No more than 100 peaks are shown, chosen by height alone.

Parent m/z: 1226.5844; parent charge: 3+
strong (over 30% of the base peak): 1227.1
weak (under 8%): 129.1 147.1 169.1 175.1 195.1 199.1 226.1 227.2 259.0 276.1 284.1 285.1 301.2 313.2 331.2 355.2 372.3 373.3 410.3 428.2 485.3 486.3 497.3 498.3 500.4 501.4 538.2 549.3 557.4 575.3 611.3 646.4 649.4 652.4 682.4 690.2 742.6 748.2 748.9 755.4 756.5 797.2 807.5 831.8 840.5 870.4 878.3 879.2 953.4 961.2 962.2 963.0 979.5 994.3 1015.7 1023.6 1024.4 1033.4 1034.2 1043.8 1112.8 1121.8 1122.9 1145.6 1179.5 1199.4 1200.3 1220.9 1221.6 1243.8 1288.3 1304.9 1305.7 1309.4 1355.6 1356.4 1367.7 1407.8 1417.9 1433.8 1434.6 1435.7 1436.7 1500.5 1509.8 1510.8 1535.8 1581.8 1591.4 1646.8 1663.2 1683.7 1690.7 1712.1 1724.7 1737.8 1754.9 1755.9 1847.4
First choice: RTEQSQLPEPDASACNPSSSREDSSHSLALPVGPK
Est. probability: 90%
PTMs: none | Precursor error: -2.0 ppm | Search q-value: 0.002 | Taxon: Mus musculus
Assignments: 147.1 [y1], 226.1 [y2-H2O], 284.1 [y3-NH3], 301.2 [y3], 497.3 [y5], 498.3 [y5 isotope], 748.2 [b21+++], 797.2 [y15++], 807.5 [b15++], 840.5 [y16++], 870.4 [y26+++], 962.2 [b27+++], 1023.6 [b29+++], 1033.4 [y20++], 1043.8 [b20++], 1112.8 [b21-H2O++], 1121.8 [b21++], 1145.6 [b33+++], 1199.4 [y24++], 1220.9 [parent-H2O+++], 1243.8 [b23++], 1304.9 [y26++], 1433.8 [b27-H2O++], 1591.4 [b30++]

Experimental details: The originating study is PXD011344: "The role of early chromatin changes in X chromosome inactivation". Sample origin: Mus musculus. The sample: strain: TX1072 female embryonic stem cell line or derived clone; material: embryonic stem cell nuclear extract; extract: anti-FLAG immunoprecipitation, on-bead digest. Enzyme used for proteolysis: trypsin. Mass spectrometer: Orbitrap Fusion. Fragmentation method: HCD. Fragment masses are of low resolution, good to about 0.5 m/z.